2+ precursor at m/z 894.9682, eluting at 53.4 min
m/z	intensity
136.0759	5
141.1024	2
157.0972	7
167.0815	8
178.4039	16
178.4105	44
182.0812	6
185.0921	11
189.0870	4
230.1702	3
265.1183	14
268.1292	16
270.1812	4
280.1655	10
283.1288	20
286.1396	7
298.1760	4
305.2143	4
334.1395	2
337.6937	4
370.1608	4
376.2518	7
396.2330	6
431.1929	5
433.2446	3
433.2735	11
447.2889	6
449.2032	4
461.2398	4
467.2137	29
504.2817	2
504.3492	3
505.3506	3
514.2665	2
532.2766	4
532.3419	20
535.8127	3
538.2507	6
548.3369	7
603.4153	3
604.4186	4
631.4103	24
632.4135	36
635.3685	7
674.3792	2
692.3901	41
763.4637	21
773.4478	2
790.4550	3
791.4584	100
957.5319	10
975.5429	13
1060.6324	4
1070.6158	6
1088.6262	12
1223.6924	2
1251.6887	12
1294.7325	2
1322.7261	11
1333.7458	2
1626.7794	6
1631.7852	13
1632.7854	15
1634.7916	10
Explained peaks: y1 (182.0812); y2 (283.1288); y3 (370.1608); y4 (467.2137); y5 (538.2507); b1 (376.2518); b2 (447.2889); b3 (548.3369); b4 (635.3685); b5 (692.3901); b6 (791.4584); b8 (975.5429); b9 (1088.6262); b10 (1251.6887); b11 (1322.7261); y2-H2O (265.1183); y4-H2O (449.2032); b5-H2O (674.3792); b6-H2O (773.4478); b8-H2O (957.5319); b9-H2O (1070.6158); a6 (763.4637); a9 (1060.6324); a10 (1223.6924); a11 (1294.7325); int. GV (157.0972); int. PS-H2O (167.0815); int. PS (185.0921); int. TS (189.0870); int. PST-H2O (268.1292); int. PSI-H2O (280.1655); int. PST (286.1396); int. PSI (298.1760); int. PSIY (461.2398); int. PSIYA (532.2766); Y immonium (136.0759); whole tag (305.2143)
Possible identities:
1. [+304.2071]-AATSGVPSIYAPSTY, 0.99
Precursor mass error: -2.7 ppm; Backbone bonds with an ion: 13 of 14; Protein match: Lipolysis-stimulated lipoprotein receptor (LSR, Q86X29); Termini: one end was not made by the enzyme

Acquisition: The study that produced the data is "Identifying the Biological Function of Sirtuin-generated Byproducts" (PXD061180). The sample is from Homo sapiens. Sample conditions: strain: HCT116; material: cell lysate; extract: soluble fraction after 48-58 °C heat gradient; multiplexed treatments: water control, O-acetyl-ADP-ribose, ADP-ribose, nicotinamide, NAD, AMP (1 mM each). The enzyme used for digestion was trypsin. Spectra were recorded on Orbitrap Fusion Lumos using HCD fragmentation.